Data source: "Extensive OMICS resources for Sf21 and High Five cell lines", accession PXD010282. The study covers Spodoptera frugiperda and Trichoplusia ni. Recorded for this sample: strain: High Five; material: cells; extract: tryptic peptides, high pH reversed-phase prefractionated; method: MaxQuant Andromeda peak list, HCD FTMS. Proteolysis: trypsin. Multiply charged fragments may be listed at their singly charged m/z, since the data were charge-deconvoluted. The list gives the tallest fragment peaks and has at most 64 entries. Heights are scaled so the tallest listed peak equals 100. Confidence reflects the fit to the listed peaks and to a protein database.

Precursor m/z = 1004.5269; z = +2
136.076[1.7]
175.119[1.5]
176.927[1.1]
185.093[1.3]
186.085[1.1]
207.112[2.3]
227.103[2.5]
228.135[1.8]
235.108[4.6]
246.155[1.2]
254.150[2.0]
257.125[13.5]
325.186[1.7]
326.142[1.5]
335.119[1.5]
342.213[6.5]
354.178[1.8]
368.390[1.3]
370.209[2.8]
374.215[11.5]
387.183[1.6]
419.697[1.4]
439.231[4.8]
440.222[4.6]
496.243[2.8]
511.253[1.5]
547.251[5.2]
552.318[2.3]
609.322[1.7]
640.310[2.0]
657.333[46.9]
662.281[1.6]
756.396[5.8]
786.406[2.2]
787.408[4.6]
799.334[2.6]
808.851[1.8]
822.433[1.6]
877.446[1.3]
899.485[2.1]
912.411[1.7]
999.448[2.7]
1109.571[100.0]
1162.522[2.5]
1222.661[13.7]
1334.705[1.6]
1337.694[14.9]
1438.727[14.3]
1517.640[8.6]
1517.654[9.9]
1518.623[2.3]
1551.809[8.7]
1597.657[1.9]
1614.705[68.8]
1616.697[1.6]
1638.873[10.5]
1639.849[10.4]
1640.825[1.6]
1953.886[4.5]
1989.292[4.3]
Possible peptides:
  AANISLTDLPQQVPADQAR: 0.99
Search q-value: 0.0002
Protein match: Twinfilin (LOC113495027, A0A7E5VM58)
Protein positions: 217-235
Order not fixed by the main ion series: A1-N3, P10-Q12, P14-D16
Peak identities: {"y1": 175.119, "internal-NI": 228.135, "y2": 246.155, "b3": 257.125, "internal-QVP": 325.186, "a4": 342.213, "internal-PQQ": 354.178, "b4": 370.209, "y3": 374.215, "b5-18": 439.231, "b5-17": 440.222, "b6-18": 552.318, "y6-17": 640.310, "y6": 657.333, "y7": 756.396, "b8": 786.406, "b9": 899.485, "y10": 1109.571, "y11": 1222.661, "b13-17": 1334.705, "y12": 1337.694, "y13": 1438.727, "y14": 1551.809, "y15": 1638.873}